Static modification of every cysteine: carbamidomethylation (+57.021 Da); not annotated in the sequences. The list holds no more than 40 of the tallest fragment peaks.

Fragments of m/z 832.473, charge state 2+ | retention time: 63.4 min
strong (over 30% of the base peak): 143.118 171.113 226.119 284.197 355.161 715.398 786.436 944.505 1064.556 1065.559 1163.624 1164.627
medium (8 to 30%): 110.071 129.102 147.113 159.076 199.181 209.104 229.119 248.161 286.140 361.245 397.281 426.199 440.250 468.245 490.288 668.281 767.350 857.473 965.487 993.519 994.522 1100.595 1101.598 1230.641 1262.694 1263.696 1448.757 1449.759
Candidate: no reliable match
Observed mass: 1662.931 Da

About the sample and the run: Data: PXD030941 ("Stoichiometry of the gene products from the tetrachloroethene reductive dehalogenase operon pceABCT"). Source organism: Dehalobacter restrictus. The digesting enzyme was trypsin. MS instrument: Orbitrap Exploris 480 | fragmentation: HCD.